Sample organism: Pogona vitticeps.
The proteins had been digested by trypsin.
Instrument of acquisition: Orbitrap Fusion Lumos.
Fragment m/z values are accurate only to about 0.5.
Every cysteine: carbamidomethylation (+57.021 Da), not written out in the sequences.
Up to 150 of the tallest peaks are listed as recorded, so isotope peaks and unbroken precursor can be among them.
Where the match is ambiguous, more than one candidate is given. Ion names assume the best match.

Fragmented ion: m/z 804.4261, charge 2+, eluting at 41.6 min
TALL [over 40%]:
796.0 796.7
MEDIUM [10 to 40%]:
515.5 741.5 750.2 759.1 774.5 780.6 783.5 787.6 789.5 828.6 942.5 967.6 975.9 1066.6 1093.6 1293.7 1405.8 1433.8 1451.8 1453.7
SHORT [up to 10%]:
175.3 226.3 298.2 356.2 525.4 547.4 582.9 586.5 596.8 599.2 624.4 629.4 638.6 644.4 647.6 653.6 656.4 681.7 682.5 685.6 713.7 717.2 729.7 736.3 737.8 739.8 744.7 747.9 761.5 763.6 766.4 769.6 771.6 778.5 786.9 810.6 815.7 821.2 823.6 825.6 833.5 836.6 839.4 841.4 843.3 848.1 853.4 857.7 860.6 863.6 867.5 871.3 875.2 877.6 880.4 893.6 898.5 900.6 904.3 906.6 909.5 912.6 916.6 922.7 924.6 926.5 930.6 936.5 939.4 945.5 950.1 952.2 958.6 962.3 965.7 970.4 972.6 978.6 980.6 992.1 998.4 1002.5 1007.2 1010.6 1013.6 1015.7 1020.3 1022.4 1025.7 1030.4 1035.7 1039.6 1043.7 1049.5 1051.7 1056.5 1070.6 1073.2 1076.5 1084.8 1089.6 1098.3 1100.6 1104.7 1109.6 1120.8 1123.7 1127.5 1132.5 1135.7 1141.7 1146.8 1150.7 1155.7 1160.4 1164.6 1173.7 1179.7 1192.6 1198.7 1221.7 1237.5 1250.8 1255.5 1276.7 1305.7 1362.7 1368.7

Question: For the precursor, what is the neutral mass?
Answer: That works out to 1606.838 Da: (m/z − 1.00728) × 2.

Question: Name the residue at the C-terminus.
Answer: It is arginine (R).

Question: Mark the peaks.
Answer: y1 = 175.3; b2 = 298.2; y5 = 515.5; b5 = 624.4; y13++ = 736.3; y7 = 741.5; b6-NH3 = 763.6; b6 = 780.6; y8-H2O = 810.6; y8 = 828.6; b7 = 867.5; y9-NH3 = 967.6; y10-NH3 = 1066.6; b9-NH3 = 1076.5; b9 = 1093.6; y11-NH3 = 1179.7; b10 = 1192.6; y12-NH3 = 1293.7; b11 = 1305.7; b12 = 1362.7; a13 = 1405.8; b13 = 1433.8

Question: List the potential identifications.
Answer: HCNLVRSPEVLGAR
Est. probability: 0.99
Alternatives: none in contention

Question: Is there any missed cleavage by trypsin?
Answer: 1, after R6.